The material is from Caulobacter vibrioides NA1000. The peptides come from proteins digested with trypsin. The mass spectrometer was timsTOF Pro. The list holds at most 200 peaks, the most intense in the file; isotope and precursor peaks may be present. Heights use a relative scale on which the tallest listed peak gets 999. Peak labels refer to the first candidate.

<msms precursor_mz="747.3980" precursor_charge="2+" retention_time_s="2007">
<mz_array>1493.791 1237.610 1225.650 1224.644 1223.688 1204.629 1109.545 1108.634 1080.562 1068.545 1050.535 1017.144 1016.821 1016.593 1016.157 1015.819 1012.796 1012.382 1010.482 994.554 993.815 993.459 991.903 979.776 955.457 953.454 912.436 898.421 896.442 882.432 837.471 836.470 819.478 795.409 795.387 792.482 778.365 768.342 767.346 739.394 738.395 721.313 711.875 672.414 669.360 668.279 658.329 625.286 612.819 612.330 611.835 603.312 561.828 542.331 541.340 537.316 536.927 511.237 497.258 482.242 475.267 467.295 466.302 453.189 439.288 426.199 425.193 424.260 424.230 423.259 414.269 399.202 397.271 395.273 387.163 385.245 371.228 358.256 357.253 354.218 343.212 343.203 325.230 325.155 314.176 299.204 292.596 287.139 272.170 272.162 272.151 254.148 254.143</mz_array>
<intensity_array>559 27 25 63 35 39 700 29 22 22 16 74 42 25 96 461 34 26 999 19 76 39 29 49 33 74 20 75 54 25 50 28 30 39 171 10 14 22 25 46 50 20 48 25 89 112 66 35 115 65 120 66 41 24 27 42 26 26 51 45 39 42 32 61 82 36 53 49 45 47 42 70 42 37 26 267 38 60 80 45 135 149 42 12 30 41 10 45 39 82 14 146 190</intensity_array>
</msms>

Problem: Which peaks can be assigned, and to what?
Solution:
y2 272.170
y3 343.212
y5 658.329
y6 795.387
y7 896.442
y8 953.454
y9 1010.482
y10 1109.545
y13++ 711.875
b3 272.162
b4 385.245
b6 541.340
b9 836.470
y6-NH3 778.365
y9-NH3 993.459
y11-NH3++ 603.312
b3-H2O 254.148
b5-H2O 466.302
b12-H2O 1204.629
precursor-H2O++ 738.395
precursor 1493.791
internal WEA 387.163
internal THW 425.193
internal HWE 453.189

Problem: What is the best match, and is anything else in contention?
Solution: {"ASILVGGTHWEAPR": 0.99}

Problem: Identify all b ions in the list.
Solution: b3, b4, b6 and b9.

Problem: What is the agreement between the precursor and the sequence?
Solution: That is an error of +1.9 ppm, since the calculated m/z is 747.3966.

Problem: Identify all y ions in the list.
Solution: y2, y3, y5, y6, y7, y8, y9, y10 and y13.

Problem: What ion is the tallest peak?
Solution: The peak at m/z 1010.482 is y9: the last 9 residues (GGTHWEAPR), charge 1+.